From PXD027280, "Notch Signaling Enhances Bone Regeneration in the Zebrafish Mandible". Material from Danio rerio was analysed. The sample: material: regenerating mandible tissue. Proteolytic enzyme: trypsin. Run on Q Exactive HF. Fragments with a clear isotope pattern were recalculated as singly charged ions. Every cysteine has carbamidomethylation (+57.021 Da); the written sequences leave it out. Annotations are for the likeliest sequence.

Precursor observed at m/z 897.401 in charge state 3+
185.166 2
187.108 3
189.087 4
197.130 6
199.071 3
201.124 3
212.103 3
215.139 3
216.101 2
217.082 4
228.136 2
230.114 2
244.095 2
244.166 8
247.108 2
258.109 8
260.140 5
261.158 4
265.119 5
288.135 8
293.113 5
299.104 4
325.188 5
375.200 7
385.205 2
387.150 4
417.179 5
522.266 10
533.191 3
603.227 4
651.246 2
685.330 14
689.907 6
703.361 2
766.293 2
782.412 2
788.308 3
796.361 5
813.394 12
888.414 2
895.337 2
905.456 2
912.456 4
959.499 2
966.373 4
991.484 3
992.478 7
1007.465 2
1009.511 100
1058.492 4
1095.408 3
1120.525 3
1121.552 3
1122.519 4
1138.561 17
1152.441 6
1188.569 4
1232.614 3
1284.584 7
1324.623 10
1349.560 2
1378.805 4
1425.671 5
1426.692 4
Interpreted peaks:
- y2 +NK, 261.158
- y3 +N, 375.200
- y4 +F, 522.266
- y5 +Y, 685.330
- y6 +Q, 813.394
- y7 +V, 912.456
- y8 +P, 1009.511
- y9 +E, 1138.561
- y10 +W, 1324.623
- y11 +T, 1425.671
- b2 +SE, 217.082
- b5 +QEE, 603.227
- b6 +Y, 766.293
- b7 +E, 895.337
- b8 +A, 966.373
- b9 +E, 1095.408
- b10 +G, 1152.441
- y6-NH3, 796.361
- y8-NH3, 992.478
- y9-H2O, 1120.525
- b2-H2O, 199.071
- b12-NH3, 1349.560
- a2, 189.087
- internal-PV, 197.130
- internal-IT, 215.139
- internal-VQ, 228.136
- internal-EQ-CO, 230.114
- internal-EQ, 258.109
- internal-TW-CO, 260.140
- internal-EY-CO, 265.119
- internal-TW, 288.135
- internal-EY, 293.113
- internal-PVQ, 325.188
- internal-EQE, 387.150
- internal-TWE, 417.179
Rank 1: SEQEEYEAEGITWEPVQYFNNK
Posterior probability: 0.99
Theoretical neutral mass: 2689.1820 Da
Share of listed intensity explained: 76%
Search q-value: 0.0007
Neutral mass: 2689.181 Da
Order taken from the database: S1-E2, Q3-E5, N21-K22